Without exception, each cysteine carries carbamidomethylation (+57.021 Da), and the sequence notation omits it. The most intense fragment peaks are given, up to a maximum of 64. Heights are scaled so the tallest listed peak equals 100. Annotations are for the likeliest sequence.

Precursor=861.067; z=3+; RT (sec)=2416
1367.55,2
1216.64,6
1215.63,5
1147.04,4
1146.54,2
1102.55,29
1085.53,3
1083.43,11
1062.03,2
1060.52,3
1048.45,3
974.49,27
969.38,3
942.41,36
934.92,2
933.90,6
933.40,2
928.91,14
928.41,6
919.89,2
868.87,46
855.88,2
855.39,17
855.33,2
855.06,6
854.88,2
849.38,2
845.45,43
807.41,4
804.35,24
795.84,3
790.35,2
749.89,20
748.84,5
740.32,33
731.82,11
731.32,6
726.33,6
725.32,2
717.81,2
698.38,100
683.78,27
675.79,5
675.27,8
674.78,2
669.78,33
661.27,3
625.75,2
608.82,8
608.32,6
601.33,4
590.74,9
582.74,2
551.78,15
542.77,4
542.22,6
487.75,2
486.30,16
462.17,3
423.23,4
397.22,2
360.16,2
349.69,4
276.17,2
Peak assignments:
- 276.17: y2 +TR
- 486.30: y4 +PI
- 601.33: y5 +D
- 698.38: y6 +P
- 349.69: y6^2+
- 845.45: y7 +F
- 423.23: y7^2+
- 974.49: y8 +E
- 487.75: y8^2+
- 1102.55: y9 +Q
- 551.78: y9^2+
- 1215.63: y10 +L
- 608.32: y10^2+
- 749.89: y12^2+ +PW
- 1060.52: y18^2+
- 1146.54: y20^2+ +GD
- 462.17: b5
- 855.33: b9
- 969.38: b10 +N
- 1083.43: b11 +N
- 542.22: b11^2+
- 590.74: b12^2+ +P
- 683.78: b13^2+ +W
- 740.32: b14^2+ +L
- 804.35: b15^2+ +Q
- 868.87: b16^2+ +E
- 942.41: b17^2+ +F
- 1048.45: b19^2+ +PD
- 1085.53: y9-17
- 542.77: y9-18^2+
- 674.78: b13-18^2+
- 675.27: b13-17^2+
- 731.32: b14-18^2+
- 731.82: b14-17^2+
- 795.84: b15-17^2+
- 933.40: b17-18^2+
- 933.90: b17-17^2+
- 855.06: prec-18^3+
- 855.39: prec-17^3+
- 397.22: int. PWL
- 608.82: y10^2+ iso1
- 1147.04: y20^2+ iso1
- 1216.64: y10 iso1
Candidate peptides:
1. TGMGDGQHANNPWLQEFPDPITR [0.99]
Mods: none | Cleavages seen: 14 of 22 | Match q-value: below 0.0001 | Observed mass: 2580.179 Da | Residues whose order the peaks leave open: T1-M3, G4-D5, G6-A9, P20-I21, T22-R23

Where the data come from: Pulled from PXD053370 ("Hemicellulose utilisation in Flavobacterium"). Taxon: Flavobacterium sp. F52. Experimental condition: material: whole cells; medium: minimal A medium with glucose. The digestion used trypsin. Source instrument: Orbitrap Fusion.